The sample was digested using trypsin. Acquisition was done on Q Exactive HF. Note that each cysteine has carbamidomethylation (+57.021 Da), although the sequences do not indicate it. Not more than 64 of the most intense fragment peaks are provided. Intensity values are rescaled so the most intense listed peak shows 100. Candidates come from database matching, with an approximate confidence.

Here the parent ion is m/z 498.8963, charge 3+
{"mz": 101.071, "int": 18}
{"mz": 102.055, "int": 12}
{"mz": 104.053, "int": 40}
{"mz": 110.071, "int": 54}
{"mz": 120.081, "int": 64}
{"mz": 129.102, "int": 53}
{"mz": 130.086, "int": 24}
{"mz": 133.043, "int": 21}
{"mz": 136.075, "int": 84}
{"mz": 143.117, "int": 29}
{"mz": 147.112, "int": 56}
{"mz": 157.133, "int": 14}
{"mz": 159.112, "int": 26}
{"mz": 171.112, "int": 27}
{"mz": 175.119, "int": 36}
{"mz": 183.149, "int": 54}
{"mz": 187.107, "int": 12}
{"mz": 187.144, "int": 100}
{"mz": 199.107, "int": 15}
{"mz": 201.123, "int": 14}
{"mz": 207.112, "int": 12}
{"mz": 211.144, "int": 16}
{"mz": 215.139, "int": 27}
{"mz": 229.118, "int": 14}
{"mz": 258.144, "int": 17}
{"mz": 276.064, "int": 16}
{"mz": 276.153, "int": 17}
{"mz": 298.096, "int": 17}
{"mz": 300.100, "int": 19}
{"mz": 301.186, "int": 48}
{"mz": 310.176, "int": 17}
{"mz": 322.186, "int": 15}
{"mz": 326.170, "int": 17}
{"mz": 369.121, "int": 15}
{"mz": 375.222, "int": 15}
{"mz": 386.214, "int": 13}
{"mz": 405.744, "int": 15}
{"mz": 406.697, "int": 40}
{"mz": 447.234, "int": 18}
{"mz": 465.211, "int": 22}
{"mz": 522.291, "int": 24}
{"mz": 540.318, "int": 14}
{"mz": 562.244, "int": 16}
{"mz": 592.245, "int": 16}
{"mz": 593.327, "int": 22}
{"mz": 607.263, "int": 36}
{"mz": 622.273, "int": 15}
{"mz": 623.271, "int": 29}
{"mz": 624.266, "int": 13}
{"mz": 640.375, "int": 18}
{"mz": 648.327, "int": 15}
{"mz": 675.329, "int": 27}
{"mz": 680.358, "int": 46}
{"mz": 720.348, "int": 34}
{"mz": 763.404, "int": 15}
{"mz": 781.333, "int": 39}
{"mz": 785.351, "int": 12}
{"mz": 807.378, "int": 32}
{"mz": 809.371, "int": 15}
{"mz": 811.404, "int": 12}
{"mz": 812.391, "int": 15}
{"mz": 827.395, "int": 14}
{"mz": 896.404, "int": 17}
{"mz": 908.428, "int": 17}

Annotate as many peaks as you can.
y1 147.11, y2 310.18, y3 447.23, y4 607.26, y5 720.35, y6 807.38, y7 908.43, y9^2 592.25, y11^3 465.21, b2 199.11, y1-H2O 129.10, y1-NH3 130.09, a2 171.11, int(PLD) 326.17, immonium H 110.07, immonium C(cam) 133.04, immonium Y 136.08

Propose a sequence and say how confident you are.
1. TPLDCTSLCHYK - 0.99
Probable co-eluting peptide: EGMSAFVEK/2 at m/z 499.24, with y2 276.15, y3 375.22, y4 522.29, y5 593.33, y6 680.36, y7 811.40